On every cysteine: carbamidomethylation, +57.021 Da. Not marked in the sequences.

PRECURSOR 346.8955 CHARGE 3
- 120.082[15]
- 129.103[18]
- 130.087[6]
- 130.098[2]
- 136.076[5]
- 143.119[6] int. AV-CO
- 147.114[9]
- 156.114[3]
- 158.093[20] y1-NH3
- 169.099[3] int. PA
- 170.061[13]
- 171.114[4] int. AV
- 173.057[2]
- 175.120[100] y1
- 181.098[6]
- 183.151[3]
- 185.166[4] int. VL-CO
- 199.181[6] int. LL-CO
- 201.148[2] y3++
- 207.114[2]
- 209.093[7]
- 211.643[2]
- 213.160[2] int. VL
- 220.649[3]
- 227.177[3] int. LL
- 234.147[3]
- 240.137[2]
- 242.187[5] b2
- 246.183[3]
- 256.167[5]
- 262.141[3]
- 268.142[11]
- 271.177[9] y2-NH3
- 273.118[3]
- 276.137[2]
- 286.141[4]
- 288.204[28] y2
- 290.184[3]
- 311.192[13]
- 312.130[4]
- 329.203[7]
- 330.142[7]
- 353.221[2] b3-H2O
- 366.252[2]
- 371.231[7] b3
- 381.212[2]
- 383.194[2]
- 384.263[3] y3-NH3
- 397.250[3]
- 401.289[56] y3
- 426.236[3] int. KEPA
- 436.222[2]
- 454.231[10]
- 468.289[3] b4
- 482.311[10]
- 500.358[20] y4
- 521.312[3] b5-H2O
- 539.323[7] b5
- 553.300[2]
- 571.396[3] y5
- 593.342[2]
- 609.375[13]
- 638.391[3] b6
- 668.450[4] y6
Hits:
#1 LKEPAVLLR	high
Calculated mass: 1037.6597 Da
Precursor error: +4.8 ppm
Share of listed intensity explained: 59%
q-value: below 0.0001
Order taken from the database: L1-K2

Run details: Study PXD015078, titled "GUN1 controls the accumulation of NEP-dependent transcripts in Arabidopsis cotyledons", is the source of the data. The sample under study is from Arabidopsis thaliana. Sample details: strain: Col-0; genotype: wild type; material: seedlings (cotyledons); treatment: lincomycin; time: 6 days after sowing; extract: soluble protein fraction. Digestion of the proteins employed trypsin. The spectra were recorded on Q Exactive.